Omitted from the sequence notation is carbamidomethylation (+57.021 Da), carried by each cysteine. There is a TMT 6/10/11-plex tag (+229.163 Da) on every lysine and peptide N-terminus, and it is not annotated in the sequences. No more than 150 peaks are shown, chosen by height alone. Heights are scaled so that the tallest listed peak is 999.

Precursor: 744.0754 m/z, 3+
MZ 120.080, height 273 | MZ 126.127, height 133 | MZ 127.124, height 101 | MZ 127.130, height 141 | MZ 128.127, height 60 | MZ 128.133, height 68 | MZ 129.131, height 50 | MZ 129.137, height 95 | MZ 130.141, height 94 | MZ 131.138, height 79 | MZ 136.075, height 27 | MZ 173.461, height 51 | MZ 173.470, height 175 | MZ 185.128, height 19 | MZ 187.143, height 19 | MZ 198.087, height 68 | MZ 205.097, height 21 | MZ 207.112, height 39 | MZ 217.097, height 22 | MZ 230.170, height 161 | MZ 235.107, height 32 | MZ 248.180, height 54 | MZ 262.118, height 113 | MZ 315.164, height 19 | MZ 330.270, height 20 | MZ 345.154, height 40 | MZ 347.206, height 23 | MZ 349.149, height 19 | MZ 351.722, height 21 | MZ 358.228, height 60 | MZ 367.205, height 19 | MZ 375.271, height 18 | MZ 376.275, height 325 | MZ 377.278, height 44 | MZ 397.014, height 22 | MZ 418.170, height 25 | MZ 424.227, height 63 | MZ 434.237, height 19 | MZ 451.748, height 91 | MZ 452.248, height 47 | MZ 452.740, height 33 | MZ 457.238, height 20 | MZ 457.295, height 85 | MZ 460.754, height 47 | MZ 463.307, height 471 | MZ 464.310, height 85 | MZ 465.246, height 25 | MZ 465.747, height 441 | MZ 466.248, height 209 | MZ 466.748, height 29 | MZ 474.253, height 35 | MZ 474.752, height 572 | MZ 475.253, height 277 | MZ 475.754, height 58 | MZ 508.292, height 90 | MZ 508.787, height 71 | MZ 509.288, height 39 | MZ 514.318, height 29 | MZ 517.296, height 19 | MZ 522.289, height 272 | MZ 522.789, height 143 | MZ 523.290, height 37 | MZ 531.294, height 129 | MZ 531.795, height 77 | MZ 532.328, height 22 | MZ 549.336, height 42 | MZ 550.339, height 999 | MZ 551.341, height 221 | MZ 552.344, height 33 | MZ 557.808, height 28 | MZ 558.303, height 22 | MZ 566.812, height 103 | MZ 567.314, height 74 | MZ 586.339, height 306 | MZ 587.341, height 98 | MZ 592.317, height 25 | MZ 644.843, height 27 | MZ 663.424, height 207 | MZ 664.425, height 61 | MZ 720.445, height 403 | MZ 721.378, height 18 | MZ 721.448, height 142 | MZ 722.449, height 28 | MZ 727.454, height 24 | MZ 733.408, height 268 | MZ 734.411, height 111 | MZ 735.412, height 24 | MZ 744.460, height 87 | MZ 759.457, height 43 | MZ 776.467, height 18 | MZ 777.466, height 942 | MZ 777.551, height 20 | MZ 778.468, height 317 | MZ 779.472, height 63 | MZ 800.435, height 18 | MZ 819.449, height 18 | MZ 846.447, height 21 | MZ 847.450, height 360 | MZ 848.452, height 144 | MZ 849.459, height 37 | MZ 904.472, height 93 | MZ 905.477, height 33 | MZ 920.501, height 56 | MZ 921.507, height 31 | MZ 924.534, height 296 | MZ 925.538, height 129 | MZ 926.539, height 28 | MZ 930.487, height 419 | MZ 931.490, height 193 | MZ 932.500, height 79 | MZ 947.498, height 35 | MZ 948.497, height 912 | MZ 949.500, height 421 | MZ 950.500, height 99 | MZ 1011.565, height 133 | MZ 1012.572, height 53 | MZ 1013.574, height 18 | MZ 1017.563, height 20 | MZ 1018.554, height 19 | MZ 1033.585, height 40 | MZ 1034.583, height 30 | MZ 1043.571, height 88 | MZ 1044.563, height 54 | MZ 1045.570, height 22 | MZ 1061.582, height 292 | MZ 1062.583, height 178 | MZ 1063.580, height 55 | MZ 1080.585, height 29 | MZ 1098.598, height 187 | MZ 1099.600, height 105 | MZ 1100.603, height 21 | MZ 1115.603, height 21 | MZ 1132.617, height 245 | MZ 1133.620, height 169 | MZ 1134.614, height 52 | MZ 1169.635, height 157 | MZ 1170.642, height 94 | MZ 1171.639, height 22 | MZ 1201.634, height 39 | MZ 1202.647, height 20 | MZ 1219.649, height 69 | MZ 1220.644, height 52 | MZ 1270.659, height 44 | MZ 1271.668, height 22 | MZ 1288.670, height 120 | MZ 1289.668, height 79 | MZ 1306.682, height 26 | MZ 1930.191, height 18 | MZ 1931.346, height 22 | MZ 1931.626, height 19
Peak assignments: 376.275 y1 +K, 463.307 y2 +S, 550.339 y3 +S, 663.424 y4 +L, 720.445 y5 +G, 777.466 y6 +G, 924.534 y7 +F, 1011.565 y8 +S, 1098.598 y9 +S, 1169.635 y10 +A, 358.228 b1 +Q, 457.295 b2 +V, 586.339 b3 +E, 733.408 b4 +F, 847.450 b5 +N, 948.497 b6 +T, 1061.582 b7 +I, 1132.617 b8 +A, 1219.649 b9 +S, 1306.682 b10 +S, 532.328 y3-18, 351.722 y5-18^2, 759.457 y6-18, 1080.585 y9-18, 930.487 b6-18, 1043.571 b7-18, 1201.634 b9-18, 1288.670 b10-18, 819.449 a5, 920.501 a6, 1033.585 a7, 1115.603 parent^2, 185.128 int. IA, 205.097 int. FG, 207.112 int. SF-28, 217.097 int. SF-18, 235.107 int. SF, 262.118 int. FN, 315.164 int. GGLS, 349.149 int. SFGG, 120.080 Imm-F, 230.170 cleaved tag, 126.127 tag reporter, 127.124 tag reporter, 127.130 tag reporter, 128.127 tag reporter, 128.133 tag reporter, 129.131 tag reporter, 129.137 tag reporter, 130.141 tag reporter, 131.138 tag reporter, 377.278 y1 M+1, 464.310 y2 M+1, 551.341 y3 M+1, 552.344 y3 M+2, 587.341 b3 M+1, 664.425 y4 M+1, 721.448 y5 M+1, 722.449 y5 M+2, 734.411 b4 M+1, 735.412 b4 M+2, 778.468 y6 M+1, 779.472 y6 M+2, 848.452 b5 M+1, 849.459 b5 M+2, 921.507 a6 M+1, 925.538 y7 M+1, 926.539 y7 M+2, 931.490 b6-18 M+1, 932.500 b6-18 M+2, 949.500 b6 M+1, 950.500 b6 M+2, 1012.572 y8 M+1, 1013.574 y8 M+2, 1034.583 a7 M+1, 1062.583 b7 M+1, 1063.580 b7 M+2, 1099.600 y9 M+1, 1100.603 y9 M+2, 1133.620 b8 M+1, 1134.614 b8 M+2, 1170.642 y10 M+1, 1171.639 y10 M+2, 1202.647 b9-18 M+1, 1220.644 b9 M+1, 1289.668 b10-18 M+1
Match: QVEFNTIASSFGGLSSK (prob. 0.99)
Modified residues: only the fixed ones | Monoisotopic mass: 2229.2047 Da | Error: -0.1 ppm | Intensity explained: 74% | Cleavages seen: 16 of 16 | Taxon: Chaetomium thermophilum

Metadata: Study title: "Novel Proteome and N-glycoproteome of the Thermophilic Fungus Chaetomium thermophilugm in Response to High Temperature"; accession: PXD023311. Origin (species): Thermochaetoides thermophila. Experimental condition: strain: CGMCC 3.17990; material: mycelium; medium: CCM medium; time: 3 days growth; temperature: 30, 50 and 55 °C mixed in one TMT set; fraction: 2. The peptides result from digestion with trypsin. Precursors were fragmented using HCD; instrument: Q Exactive Plus.